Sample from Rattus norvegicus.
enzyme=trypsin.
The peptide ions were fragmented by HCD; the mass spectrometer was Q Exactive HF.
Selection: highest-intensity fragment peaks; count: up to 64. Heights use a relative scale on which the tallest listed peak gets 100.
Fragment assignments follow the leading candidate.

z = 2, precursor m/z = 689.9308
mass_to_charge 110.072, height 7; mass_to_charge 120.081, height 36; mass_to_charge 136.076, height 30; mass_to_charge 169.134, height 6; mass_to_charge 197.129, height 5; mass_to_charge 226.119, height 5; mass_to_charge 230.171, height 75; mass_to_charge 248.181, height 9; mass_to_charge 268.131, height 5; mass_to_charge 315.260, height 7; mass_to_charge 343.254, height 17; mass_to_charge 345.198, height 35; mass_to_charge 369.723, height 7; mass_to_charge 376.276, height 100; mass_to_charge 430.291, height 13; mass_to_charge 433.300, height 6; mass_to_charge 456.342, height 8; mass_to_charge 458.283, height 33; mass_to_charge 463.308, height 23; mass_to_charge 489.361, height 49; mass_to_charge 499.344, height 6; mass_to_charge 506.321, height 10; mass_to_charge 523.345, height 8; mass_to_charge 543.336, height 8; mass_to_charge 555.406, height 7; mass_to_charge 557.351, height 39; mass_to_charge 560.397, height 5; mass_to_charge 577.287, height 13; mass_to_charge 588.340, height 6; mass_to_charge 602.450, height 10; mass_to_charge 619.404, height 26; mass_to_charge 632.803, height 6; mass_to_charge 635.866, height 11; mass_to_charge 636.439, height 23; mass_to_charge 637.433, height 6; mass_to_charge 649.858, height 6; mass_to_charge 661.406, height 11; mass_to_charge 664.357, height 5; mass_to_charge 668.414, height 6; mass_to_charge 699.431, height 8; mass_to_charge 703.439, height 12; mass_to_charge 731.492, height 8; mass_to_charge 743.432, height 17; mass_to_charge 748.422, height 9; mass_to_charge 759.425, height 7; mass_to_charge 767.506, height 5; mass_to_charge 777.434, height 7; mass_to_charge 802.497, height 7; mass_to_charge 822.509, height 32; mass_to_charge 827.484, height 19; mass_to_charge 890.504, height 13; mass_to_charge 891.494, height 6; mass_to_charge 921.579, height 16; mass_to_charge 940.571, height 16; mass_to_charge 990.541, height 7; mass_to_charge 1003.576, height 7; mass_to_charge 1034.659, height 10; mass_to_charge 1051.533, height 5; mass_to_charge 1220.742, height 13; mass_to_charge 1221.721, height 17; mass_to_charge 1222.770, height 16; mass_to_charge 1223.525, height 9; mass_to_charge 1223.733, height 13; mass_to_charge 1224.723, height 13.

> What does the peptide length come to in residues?
7 residues in total.

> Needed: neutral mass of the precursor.
Taking the proton mass 1.00728 off the m/z and then multiplying by 2 gives 1377.847 Da.

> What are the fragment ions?
immonium F (120.081); cleaved tag (230.171); b1 (345.198); y1 (376.276); a2 (430.291); b2 (458.283); y2 (489.361); b3 (557.351); y3-NH3 (619.404); b4 (743.432); y4 (822.509); b5 (890.504); y5 (921.579); b6 (1003.576); y6 (1034.659)

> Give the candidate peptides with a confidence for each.
(+229.16)-DIVWFLK(+229.16), probability 99%